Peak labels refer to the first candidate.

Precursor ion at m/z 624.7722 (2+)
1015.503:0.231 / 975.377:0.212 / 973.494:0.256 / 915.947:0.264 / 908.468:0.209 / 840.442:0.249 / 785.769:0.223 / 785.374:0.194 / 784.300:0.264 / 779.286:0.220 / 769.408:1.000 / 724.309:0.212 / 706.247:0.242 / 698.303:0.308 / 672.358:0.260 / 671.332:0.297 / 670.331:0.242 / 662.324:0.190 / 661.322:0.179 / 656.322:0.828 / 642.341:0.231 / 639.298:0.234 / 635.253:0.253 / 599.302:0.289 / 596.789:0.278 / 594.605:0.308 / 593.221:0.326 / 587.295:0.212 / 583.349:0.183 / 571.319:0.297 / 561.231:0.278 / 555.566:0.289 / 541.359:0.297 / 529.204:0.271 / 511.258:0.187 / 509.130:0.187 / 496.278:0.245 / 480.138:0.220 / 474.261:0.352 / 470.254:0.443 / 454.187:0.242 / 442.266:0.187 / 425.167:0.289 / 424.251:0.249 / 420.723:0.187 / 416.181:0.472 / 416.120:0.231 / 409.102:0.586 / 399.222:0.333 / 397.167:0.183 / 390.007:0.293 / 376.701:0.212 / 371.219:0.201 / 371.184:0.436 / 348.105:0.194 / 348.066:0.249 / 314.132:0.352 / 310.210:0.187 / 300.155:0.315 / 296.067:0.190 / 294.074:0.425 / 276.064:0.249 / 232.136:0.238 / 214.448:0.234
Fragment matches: y(2) (294.074), y(3) (409.102), y(4) (480.138), y(5) (593.221), y(7) (779.286), b(5) (470.254), b(7) (656.322), b(8) (769.408), b(9) (840.442), y(2)-H2O (276.064), a(5) (442.266), internal-ADL (300.155), internal-VADL (399.222)
Best candidate: AVADLADLADC(cam)D
Estimated probability: 0.85
Mods: carbamidomethylation on C11
Mass error: -3.3 ppm
Bonds covered: 5 of 11
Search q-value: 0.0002
Protein match: Glycerol-3-phosphate dehydrogenase [NAD(P)+] (gpsA, P58141)
Location: 63-74
Organism: Caulobacter vibrioides
Specificity: one end was not made by the enzyme

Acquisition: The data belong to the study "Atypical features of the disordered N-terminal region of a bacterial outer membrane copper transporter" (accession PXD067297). Sampled organism(s): Caulobacter vibrioides NA1000. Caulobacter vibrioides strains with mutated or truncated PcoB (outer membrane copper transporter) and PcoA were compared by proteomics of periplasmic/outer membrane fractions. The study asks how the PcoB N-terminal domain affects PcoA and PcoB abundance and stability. Protease used: trypsin. Instrument for these spectra: timsTOF Pro.